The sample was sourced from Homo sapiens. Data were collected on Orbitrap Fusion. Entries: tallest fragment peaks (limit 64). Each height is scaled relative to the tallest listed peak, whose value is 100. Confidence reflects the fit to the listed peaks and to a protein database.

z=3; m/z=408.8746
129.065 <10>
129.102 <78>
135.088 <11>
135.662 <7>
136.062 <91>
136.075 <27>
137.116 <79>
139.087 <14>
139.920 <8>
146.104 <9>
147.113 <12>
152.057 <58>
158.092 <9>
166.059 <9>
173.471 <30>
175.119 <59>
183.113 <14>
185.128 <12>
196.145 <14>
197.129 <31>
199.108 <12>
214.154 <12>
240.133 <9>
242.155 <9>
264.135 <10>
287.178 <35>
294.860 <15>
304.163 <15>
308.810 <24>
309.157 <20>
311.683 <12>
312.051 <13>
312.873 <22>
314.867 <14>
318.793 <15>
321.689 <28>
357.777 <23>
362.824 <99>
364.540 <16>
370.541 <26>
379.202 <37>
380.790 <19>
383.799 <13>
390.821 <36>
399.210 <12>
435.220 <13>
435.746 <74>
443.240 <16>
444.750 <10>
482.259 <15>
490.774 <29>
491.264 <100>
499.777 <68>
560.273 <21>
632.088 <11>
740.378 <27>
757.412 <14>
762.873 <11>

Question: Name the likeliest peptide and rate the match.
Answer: KQLDS[+79.9663]LRER
Posterior probability: 99%
Lower-ranked matches: none close

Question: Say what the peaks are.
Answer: 435.746 (y7-H3PO4²⁺) | 499.777 (y8-H3PO4²⁺) | 175.119 (y1) | 379.202 (y6-H3PO4²⁺) | 287.178 (y4²⁺) | 321.689 (y5-H3PO4²⁺) | 443.240 (y3-NH3) | 304.163 (y2) | 757.412 (y6-H3PO4) | 240.133 (b2-NH3) | 158.092 (y1-NH3)

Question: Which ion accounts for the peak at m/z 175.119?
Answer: Peak m/z 175.119 -> y1: the last residue (R), charge 1+.

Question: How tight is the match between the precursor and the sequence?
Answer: The mass error is -0.3 ppm, as the calculated m/z is 408.8747.

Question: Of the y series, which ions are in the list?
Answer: y1, y2 and y4.